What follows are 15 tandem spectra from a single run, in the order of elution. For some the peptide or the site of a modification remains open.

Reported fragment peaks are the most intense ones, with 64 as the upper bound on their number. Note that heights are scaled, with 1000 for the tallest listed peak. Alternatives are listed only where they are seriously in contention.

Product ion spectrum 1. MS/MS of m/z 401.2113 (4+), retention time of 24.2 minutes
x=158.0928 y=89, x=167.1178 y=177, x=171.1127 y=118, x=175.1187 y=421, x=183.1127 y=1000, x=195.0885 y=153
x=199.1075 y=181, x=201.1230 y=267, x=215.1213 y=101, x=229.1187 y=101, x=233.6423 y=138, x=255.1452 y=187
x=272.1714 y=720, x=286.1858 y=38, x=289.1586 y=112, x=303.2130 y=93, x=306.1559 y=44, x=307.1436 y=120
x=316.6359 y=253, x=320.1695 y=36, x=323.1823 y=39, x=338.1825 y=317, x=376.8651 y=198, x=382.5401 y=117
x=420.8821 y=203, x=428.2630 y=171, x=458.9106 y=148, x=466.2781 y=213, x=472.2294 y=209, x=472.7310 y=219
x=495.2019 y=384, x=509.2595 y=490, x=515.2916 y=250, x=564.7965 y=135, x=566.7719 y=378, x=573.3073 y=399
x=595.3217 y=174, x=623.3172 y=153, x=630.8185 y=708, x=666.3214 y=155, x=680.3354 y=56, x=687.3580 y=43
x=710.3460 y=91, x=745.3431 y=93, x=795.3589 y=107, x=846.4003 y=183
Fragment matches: {"199.1075": "y4 3+", "201.1230": "a2", "229.1187": "b2", "233.6423": "y3 2+", "286.1858": "y2-NH3", "289.1586": "y4-H2O 2+", "303.2130": "y2", "382.5401": "y8 3+", "420.8821": "y9 3+", "466.2781": "y3", "509.2595": "y7 2+", "564.7965": "y8-NH3 2+", "573.3073": "y8 2+", "595.3217": "y4", "630.8185": "y9 2+", "687.3580": "y10 2+", "710.3460": "y5"}
Peptide call: EVLDKH[+57.0215]IDEYRK
Chance of being right: 65%
Other candidates: EVLDK[+57.0215]HIDEYRK (5%)

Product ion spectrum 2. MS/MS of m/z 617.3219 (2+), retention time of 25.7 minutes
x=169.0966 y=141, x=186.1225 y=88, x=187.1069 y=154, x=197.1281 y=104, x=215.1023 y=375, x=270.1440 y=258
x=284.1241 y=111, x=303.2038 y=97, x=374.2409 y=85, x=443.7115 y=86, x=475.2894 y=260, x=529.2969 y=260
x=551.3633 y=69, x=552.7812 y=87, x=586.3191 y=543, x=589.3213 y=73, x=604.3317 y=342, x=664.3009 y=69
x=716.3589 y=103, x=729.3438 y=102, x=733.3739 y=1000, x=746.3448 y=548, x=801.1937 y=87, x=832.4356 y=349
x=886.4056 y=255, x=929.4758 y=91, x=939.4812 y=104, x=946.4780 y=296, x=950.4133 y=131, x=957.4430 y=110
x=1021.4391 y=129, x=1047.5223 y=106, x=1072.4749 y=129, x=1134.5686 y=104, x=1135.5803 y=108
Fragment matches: {"169.0966": "b2-H2O", "187.1069": "b2", "270.1440": "b3-H2O", "374.2409": "y3", "475.2894": "y4", "586.3191": "y5-H2O", "604.3317": "y5", "716.3589": "y6-NH3", "733.3739": "y6", "832.4356": "y7", "946.4780": "y8", "1047.5223": "y9", "1134.5686": "y10", "1135.5803": "y10 M+1"}
Peptide call: VSTNVEETK[+27.9949]AK
Chance of being right: 85%
Molecular formula: C51H88N14O21

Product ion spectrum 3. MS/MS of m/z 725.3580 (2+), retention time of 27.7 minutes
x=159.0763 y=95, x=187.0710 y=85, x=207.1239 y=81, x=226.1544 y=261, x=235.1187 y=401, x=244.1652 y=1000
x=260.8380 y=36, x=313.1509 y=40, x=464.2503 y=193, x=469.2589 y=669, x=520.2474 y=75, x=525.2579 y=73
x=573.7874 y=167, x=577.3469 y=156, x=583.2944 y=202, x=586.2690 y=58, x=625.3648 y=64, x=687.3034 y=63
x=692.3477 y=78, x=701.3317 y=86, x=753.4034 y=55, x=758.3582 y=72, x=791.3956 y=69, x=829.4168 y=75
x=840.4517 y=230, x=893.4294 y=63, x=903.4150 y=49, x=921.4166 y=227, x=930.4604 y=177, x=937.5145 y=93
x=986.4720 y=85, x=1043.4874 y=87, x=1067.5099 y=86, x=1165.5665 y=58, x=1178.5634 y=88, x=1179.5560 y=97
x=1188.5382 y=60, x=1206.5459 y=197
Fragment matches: {"159.0763": "GE-CO internal", "187.0710": "GE internal", "207.1239": "PH-CO internal", "226.1544": "y2-H2O", "235.1187": "PH internal", "244.1652": "y2", "464.2503": "y4", "520.2474": "b5", "525.2579": "y9-H2O 2+", "573.7874": "y10-H2O 2+", "692.3477": "y6", "701.3317": "PHTHLD internal", "758.3582": "b7", "829.4168": "y7", "930.4604": "y8", "986.4720": "b9", "1043.4874": "b10", "1067.5099": "y9", "1188.5382": "b11-H2O", "1206.5459": "b11"}
Peptide call: VGEPHTHLDGYPK
Chance of being right: 99%
Molecular formula: C65H96N18O20

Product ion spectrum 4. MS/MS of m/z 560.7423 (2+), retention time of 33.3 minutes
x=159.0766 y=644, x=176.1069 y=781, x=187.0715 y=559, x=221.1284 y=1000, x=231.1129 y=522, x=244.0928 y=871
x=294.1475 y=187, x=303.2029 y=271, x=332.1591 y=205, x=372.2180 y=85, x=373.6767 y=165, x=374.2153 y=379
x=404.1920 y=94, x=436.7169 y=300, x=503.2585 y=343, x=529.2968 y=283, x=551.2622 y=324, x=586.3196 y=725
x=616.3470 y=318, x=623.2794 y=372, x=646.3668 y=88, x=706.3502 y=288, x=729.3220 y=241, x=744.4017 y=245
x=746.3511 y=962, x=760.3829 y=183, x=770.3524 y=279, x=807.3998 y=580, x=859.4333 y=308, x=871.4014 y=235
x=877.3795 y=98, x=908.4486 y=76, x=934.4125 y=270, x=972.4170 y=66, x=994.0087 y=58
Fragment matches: {"159.0766": "a2", "187.0715": "b2", "244.0928": "b3", "303.2029": "y3", "373.6767": "y7 2+", "529.2968": "y5", "586.3196": "y6", "729.3220": "y7-NH3", "746.3511": "y7", "934.4125": "y9"}
Peptide call: DAGMC[+57.0215]GPEGVK
Chance of being right: 99%
Molecular formula: C44H73N13O17S2

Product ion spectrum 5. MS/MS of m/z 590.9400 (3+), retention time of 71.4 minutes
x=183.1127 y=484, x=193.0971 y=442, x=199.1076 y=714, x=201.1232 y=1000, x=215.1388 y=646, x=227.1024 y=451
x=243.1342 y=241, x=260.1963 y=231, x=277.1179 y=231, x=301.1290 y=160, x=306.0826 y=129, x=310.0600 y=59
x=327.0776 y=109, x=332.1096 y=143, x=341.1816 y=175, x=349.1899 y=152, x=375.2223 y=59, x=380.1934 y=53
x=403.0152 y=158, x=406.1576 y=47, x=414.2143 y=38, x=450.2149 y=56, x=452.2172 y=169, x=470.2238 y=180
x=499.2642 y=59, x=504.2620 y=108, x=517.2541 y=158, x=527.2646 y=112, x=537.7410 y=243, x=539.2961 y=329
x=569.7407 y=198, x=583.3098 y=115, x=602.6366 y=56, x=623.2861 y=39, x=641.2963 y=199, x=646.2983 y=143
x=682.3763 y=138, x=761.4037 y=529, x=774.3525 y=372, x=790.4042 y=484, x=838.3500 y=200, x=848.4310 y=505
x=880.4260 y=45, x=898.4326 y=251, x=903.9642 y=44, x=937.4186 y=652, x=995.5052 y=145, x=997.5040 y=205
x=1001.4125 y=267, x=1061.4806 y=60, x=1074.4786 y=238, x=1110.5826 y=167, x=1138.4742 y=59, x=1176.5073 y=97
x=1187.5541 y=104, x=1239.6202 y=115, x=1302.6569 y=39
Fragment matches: {"215.1388": "a2", "243.1342": "b2", "450.2149": "y3", "517.2541": "y4-CH4SO", "537.7410": "y8-CH4SO 2+", "569.7407": "y8 2+", "646.2983": "y5-CH4SO", "774.3525": "y6-CH4SO", "838.3500": "y6", "937.4186": "y7-CH4SO", "1001.4125": "y7", "1074.4786": "y8-CH4SO", "1138.4742": "y8", "1187.5541": "y9-CH4SO"}
Peptide call: IEFELHYQEMM[+15.9949]QR via the M+1 peak
Chance of being right: 60%
Other candidates: IEFELHYQEM[+15.9949]MQR via the M+1 peak (10%)

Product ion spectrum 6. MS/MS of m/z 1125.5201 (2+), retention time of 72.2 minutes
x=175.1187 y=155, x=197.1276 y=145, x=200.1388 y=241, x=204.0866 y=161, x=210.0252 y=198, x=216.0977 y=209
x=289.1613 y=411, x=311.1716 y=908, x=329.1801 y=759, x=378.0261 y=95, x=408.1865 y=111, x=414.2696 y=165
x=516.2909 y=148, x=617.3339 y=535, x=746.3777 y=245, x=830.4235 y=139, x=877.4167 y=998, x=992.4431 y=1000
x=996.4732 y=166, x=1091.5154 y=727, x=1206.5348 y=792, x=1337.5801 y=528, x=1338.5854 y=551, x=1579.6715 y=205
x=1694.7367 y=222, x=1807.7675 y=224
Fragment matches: {"175.1187": "y1", "197.1276": "b2-H2O", "216.0977": "TN internal", "289.1613": "y2", "311.1716": "b3-H2O", "329.1801": "b3", "516.2909": "y4", "617.3339": "y5", "746.3777": "y6", "877.4167": "y7", "992.4431": "y8", "1091.5154": "y9", "1206.5348": "y10", "1337.5801": "y11", "1338.5854": "y11 M+1", "1579.6715": "y13", "1807.7675": "y15"}
Peptide call: ITNINNNQMDVDMETNINR via the M+1 peak
Chance of being right: 99%
Molecular formula: C89H149N29O35S2

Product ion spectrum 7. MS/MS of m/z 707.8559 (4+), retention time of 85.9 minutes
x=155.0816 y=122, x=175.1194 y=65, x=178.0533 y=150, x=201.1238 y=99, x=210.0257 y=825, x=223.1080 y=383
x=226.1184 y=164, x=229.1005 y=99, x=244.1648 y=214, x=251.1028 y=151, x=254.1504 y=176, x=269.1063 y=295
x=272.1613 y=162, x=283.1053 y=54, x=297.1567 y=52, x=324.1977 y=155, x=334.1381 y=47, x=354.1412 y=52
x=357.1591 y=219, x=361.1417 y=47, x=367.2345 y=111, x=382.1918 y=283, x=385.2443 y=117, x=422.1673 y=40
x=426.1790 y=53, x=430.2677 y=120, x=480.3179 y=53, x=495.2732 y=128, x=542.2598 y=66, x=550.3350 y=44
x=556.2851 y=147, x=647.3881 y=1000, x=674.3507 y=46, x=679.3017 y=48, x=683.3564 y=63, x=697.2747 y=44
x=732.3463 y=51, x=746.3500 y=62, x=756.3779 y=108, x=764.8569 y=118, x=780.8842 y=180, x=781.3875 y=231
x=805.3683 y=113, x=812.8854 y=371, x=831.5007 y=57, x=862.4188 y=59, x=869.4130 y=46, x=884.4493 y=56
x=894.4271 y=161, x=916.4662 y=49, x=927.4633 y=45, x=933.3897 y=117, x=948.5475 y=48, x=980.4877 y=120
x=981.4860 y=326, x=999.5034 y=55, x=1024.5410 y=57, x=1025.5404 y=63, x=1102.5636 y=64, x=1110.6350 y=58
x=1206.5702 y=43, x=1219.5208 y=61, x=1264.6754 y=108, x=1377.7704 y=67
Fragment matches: {"244.1648": "a3", "254.1504": "b3-H2O", "272.1613": "b3", "367.2345": "b4-H2O", "385.2443": "b4", "422.1673": "y3", "480.3179": "b5-H2O", "542.2598": "y14 3+", "679.3017": "y11 2+", "697.2747": "y5", "780.8842": "y14-CH4SO 2+", "781.3875": "y14-CH4SO 2+ M+1", "812.8854": "y14 2+", "862.4188": "y15-CH4SO 2+", "894.4271": "y15 2+", "933.3897": "y7"}
Peptide call: IGTLLPMQSVYPGITSHVHVQM[+15.9949]C[+57.0215]DK via the M+1 peak
Chance of being right: 85%
Molecular formula: C123H199N33O37S3

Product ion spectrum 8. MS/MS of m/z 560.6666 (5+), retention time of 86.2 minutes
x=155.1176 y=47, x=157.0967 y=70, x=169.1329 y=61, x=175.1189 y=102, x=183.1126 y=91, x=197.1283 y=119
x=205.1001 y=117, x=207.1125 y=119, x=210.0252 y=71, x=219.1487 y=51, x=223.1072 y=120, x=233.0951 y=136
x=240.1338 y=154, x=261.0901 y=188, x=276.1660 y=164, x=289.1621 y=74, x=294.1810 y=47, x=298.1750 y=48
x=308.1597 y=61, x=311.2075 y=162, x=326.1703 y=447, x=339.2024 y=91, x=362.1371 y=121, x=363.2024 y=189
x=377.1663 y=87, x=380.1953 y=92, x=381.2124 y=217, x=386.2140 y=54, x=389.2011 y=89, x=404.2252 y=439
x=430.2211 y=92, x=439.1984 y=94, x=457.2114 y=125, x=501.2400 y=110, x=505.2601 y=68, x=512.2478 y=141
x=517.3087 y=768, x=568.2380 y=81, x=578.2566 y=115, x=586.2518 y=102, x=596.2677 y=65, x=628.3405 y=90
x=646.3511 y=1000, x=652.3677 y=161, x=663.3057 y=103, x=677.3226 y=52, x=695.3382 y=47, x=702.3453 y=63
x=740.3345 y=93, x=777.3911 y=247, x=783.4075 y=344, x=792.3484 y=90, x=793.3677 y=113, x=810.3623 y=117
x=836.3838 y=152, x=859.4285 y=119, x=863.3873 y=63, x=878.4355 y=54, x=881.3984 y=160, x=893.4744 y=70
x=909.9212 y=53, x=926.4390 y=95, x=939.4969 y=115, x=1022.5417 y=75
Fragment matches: {"377.1663": "y3", "380.1953": "b3", "505.2601": "y4", "578.2566": "b5-H2O", "596.2677": "b5", "677.3226": "b6-H2O", "695.3382": "b6", "792.3484": "b7-H2O", "810.3623": "b7", "836.3838": "y13 2+", "863.3873": "b8-H2O", "881.3984": "b8", "909.9212": "y14 2+"}
Peptide call: ELHSEVDAVFSYENHLYM[+15.9949]IKDDK via the M+1 peak
Chance of being right: 85%
Molecular formula: C124H184N30O42S

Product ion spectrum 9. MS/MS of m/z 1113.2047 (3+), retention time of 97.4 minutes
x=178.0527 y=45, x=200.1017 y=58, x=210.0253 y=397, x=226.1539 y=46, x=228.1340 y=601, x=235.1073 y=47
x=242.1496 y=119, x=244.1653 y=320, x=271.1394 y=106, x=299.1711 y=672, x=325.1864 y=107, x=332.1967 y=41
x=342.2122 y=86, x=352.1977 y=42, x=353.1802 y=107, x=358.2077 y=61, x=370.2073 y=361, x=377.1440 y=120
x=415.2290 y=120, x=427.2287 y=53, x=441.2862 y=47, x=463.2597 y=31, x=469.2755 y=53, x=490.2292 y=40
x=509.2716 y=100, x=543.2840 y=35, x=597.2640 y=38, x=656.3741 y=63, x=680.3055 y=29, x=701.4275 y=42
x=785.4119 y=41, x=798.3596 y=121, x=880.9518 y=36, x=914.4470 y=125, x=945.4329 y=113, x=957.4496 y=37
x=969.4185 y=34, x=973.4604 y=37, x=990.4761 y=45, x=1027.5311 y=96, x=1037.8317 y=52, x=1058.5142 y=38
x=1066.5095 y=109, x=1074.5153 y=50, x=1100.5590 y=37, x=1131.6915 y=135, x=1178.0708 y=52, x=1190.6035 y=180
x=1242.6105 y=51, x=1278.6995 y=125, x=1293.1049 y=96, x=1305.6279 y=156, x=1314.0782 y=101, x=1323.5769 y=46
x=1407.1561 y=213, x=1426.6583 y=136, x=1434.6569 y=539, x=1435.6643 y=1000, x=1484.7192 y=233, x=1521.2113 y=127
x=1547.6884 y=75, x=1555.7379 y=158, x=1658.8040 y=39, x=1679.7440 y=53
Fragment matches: {"200.1017": "QA internal", "226.1539": "y2-H2O", "228.1340": "b2", "242.1496": "LQ internal", "244.1653": "y2", "271.1394": "QAA internal", "299.1711": "b3", "325.1864": "AVGP internal", "342.2122": "a4", "352.1977": "b4-H2O", "353.1802": "b4-NH3", "358.2077": "y3", "370.2073": "b4", "415.2290": "y4", "469.2755": "b5", "509.2716": "b6-NH3", "543.2840": "y5", "656.3741": "y6", "785.4119": "y7", "1027.5311": "y9", "1066.5095": "y20 2+", "1190.6035": "y10", "1305.6279": "y11", "1426.6583": "y27-NH3 2+", "1555.7379": "y30 2+"}
Peptide call: VQAAVGPMTESLGEGQGQAAKDYIEELQGNPK plus a sodium ion in place of a proton (+21.982 Da), site not determined
Chance of being right: 90%

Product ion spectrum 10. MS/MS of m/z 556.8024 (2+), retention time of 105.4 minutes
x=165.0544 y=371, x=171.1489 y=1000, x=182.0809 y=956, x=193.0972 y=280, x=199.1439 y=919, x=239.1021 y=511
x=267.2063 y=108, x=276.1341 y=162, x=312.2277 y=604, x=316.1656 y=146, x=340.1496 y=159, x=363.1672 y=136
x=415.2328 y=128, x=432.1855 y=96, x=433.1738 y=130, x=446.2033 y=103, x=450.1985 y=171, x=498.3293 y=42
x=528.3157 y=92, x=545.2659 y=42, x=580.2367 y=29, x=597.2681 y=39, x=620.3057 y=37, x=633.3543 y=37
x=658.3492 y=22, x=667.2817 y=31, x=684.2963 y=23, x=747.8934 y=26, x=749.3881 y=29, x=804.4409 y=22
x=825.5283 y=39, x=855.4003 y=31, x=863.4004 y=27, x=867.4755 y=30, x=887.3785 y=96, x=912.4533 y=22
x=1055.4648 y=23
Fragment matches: {"171.1489": "a2", "182.0809": "y1", "199.1439": "b2", "239.1021": "y2", "276.1341": "FQ internal", "312.2277": "b3", "340.1496": "y3", "363.1672": "SFQ internal", "450.1985": "y4-H2O", "498.3293": "b5", "597.2681": "y5-H2O", "684.2963": "y6-H2O"}
Peptide call: VVLVSFQTGY
Chance of being right: 99%
Molecular formula: C53H81N11O15

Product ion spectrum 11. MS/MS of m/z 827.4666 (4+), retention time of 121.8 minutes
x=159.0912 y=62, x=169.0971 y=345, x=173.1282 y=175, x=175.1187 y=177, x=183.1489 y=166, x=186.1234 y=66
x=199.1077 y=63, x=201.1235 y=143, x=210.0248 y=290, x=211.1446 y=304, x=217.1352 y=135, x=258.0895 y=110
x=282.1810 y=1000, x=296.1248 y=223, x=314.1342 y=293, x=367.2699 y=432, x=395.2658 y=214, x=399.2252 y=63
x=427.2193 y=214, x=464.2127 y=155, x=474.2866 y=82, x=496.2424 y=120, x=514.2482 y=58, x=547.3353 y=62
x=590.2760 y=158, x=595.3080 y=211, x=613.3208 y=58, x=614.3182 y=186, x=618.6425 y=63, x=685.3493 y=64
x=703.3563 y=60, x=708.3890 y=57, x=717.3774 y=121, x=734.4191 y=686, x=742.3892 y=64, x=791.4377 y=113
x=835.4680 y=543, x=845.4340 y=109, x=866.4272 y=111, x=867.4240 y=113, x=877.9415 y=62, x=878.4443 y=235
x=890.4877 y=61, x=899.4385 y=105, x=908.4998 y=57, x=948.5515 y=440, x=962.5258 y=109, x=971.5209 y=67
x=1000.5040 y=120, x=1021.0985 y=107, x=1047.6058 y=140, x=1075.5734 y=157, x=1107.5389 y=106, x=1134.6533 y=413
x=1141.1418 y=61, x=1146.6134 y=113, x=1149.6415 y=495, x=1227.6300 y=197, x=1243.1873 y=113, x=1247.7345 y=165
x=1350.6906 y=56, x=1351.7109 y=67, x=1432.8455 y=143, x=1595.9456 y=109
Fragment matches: {"169.0971": "PA internal", "173.1282": "IS-CO internal", "175.1187": "y1", "183.1489": "a2", "186.1234": "GK internal", "199.1077": "TP internal", "201.1235": "IS internal", "211.1446": "b2", "258.0895": "PC[+57.0215] internal", "282.1810": "b3", "296.1248": "PSE-H2O internal", "314.1342": "PSE internal", "367.2699": "a4", "395.2658": "b4", "427.2193": "IPSE internal", "514.2482": "PSEIS internal", "590.2760": "PC[+57.0215]FGK internal", "595.3080": "PAIPSE internal", "613.3208": "PSEISV internal", "703.3563": "PC[+57.0215]FGKL internal", "708.3890": "b7", "734.4191": "y6", "835.4680": "y7", "890.4877": "b9-H2O", "908.4998": "b9", "948.5515": "y8", "1021.0985": "y18 2+", "1047.6058": "y9", "1134.6533": "y10", "1149.6415": "y20 2+", "1247.7345": "y11", "1432.8455": "y13"}
Peptide call: LPAIPSEISVPC[+57.0215]FGKLYGKISVITPVYSIR via the M+2 peak
Chance of being right: 99%
Molecular formula: C155H250N36O41S

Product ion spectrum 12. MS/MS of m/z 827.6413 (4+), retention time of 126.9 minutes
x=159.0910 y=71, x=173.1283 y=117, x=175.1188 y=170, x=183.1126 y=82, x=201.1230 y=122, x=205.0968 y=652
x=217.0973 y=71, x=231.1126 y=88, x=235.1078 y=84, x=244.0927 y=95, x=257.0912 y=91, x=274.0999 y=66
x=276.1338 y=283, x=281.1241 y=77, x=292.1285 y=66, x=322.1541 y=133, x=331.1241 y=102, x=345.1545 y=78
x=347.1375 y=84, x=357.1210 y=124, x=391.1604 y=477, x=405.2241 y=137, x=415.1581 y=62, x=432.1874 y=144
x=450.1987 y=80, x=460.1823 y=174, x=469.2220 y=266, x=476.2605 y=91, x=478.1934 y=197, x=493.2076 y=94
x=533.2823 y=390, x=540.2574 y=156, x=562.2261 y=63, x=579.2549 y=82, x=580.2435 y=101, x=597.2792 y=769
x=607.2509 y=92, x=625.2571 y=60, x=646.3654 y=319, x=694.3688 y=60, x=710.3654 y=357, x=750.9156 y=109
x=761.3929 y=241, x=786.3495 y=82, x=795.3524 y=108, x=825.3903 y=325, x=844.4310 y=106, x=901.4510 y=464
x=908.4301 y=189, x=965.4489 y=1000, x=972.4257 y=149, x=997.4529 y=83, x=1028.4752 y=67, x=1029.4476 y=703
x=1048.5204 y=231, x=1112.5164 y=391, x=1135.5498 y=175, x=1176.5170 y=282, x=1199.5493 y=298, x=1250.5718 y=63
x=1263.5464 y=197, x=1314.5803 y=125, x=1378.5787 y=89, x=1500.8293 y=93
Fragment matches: no assignments
Peptide call: no peptide assigned

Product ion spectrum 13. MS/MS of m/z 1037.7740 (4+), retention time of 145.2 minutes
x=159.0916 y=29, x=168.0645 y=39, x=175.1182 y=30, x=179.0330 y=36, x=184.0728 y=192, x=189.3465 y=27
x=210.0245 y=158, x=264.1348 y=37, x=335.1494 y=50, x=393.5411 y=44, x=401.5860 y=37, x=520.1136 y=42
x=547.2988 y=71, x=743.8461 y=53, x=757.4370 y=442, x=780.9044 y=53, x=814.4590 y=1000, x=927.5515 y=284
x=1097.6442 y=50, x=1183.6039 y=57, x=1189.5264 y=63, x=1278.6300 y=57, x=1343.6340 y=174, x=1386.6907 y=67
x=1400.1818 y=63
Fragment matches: {"175.1182": "y1", "335.1494": "y2", "547.2988": "y4", "757.4370": "y6", "814.4590": "y7", "927.5515": "y8", "1097.6442": "y10", "1189.5264": "b11", "1343.6340": "b25 2+", "1400.1818": "b26 2+"}
Peptide call: TAGPTDKQETC[+57.0215]SVGAYYSTVNVIKDLYSGLIGPLVIC[+57.0215]R via the M+2 peak
Chance of being right: 65%
Other candidates: TAGPTDKQETC[+57.0215]SVGAYYSTVN[+0.9840]VIKDLYSGLIGPLVIC[+57.0215]R via the M+1 peak (20%)

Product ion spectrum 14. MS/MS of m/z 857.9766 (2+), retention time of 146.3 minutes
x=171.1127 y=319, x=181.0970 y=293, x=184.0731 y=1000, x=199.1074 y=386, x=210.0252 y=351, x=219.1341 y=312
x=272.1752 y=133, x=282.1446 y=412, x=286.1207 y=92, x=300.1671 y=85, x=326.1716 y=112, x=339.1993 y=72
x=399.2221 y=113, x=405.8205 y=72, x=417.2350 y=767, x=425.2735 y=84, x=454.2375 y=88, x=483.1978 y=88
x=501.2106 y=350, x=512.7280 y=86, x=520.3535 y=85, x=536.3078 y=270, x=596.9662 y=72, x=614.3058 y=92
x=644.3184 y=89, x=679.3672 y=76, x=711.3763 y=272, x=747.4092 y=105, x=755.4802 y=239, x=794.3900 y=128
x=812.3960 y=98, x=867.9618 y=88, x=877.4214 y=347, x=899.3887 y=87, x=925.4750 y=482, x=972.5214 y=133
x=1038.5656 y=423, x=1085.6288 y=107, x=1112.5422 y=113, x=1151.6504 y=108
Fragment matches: {"219.1341": "y2", "286.1207": "PGM internal", "399.2221": "y4-H2O", "417.2350": "y4", "425.2735": "PTIL internal", "501.2106": "PGMSQ internal", "794.3900": "b8-H2O", "812.3960": "b8", "925.4750": "b9", "1038.5656": "b10", "1151.6504": "b11"}
Peptide call: IPGMSQPTILLFPTTV
Chance of being right: 90%
Molecular formula: C80H131N17O22S

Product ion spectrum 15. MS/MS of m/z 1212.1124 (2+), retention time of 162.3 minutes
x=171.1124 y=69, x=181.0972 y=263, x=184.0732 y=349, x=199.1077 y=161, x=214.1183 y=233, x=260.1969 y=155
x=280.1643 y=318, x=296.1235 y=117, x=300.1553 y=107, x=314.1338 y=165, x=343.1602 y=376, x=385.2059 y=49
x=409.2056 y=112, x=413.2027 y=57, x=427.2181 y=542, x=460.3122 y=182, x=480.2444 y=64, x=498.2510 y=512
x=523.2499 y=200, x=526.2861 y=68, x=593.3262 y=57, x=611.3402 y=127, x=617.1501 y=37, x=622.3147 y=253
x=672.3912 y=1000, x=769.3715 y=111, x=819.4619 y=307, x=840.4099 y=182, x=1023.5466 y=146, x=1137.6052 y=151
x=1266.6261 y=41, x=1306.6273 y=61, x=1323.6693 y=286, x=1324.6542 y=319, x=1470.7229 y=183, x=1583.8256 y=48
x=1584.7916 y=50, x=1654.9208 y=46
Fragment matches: {"171.1124": "PT-CO internal", "181.0972": "PT-H2O internal", "199.1077": "PT internal", "214.1183": "b2", "260.1969": "y2", "296.1235": "PDT-H2O internal", "300.1553": "VEA internal", "314.1338": "PDT internal", "343.1602": "b3", "413.2027": "PDTV internal", "427.2181": "EPTV internal", "460.3122": "y4", "523.2499": "b5-H2O", "526.2861": "PDTVL internal", "611.3402": "PTVEAL internal", "622.3147": "b6-H2O", "672.3912": "y6", "769.3715": "b7", "819.4619": "y7", "840.4099": "b8", "1023.5466": "y9", "1266.6261": "y11", "1306.6273": "y12-NH3", "1323.6693": "y12", "1470.7229": "y13"}
Peptide call: [+43.0058]-GLEPTVEALFGENGFFPDTVLK
Chance of being right: 85%
Molecular formula: C112H167N25O35

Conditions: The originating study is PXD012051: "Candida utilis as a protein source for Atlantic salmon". This sample is of Salmo salar origin. Recorded for this sample: material: blood plasma. Protease for the digest: trypsin. The mass spectrometer used for acquisition was Q Exactive.